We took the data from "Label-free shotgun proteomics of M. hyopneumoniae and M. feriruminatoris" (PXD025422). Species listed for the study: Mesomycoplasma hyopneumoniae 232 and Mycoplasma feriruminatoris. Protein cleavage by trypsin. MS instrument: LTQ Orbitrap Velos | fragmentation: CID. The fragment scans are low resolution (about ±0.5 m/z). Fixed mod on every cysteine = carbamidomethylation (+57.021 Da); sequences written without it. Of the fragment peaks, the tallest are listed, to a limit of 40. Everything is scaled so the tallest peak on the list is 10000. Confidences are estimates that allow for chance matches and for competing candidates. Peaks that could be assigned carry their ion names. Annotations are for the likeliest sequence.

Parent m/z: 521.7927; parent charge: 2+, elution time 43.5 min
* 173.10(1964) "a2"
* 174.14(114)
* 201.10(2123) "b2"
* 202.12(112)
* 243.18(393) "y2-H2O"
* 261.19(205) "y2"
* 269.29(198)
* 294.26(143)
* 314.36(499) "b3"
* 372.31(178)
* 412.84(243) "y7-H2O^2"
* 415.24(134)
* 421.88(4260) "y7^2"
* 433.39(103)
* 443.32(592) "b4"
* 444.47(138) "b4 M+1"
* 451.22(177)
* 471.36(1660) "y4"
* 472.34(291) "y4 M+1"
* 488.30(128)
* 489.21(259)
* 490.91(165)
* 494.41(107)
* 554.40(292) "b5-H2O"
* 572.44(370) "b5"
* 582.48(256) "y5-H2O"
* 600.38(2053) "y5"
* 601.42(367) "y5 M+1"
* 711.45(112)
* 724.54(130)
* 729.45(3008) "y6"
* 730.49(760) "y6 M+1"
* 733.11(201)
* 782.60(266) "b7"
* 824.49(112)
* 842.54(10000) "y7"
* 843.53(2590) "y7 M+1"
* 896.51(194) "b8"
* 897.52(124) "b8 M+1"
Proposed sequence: TVLEEPINK
Estimated probability: 99%
Chemical formula: C46H79N11O16; Calculated monoisotopic mass: 1041.5706 Da; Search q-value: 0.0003; Stretches of unproven order: T1-V2, P6-I7